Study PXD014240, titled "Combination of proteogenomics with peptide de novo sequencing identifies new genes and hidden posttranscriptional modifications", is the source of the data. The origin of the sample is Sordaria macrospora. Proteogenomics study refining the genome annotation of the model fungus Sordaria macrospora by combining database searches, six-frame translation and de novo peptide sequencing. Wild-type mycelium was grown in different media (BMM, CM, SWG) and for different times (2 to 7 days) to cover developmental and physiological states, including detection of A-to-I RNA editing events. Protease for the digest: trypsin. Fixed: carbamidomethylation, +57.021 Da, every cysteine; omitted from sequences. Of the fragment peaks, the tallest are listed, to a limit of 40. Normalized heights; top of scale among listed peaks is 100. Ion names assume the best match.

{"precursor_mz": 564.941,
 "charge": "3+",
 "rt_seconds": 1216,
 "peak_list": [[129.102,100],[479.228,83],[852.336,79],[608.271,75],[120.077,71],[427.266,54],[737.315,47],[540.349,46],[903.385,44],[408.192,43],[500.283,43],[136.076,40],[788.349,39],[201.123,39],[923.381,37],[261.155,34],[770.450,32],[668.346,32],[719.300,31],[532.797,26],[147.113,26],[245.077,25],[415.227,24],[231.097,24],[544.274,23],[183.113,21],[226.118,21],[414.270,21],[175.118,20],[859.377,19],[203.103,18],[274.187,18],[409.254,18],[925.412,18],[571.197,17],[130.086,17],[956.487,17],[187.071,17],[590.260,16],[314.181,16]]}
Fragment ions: {"147.113": "y1", "261.155": "y2", "408.192": "y3", "479.228": "y4", "608.271": "y5", "737.315": "y6", "852.336": "y7", "923.381": "y8", "314.181": "b3", "427.266": "b4", "540.349": "b5", "770.450": "b7", "129.102": "y1-H2O", "130.086": "y1-NH3", "415.227": "y4-CH4SO", "544.274": "y5-CH4SO", "590.260": "y5-H2O", "719.300": "y6-H2O", "859.377": "y8-CH4SO", "409.254": "b4-H2O", "187.071": "internal AD", "203.103": "internal TE-CO", "231.097": "internal TE", "245.077": "internal DE"}
Top hit: ANKIITEADEEAM[Oxidation]NK (confidence 99%)
Chemical formula: C69H117N19O28S
Backbone bonds with an ion: 11 of 14
Protein: Elongation factor 3 (SMACR_03040, A0A8S8ZNZ7)
Residues: 784-798
Organism: Sordaria macrospora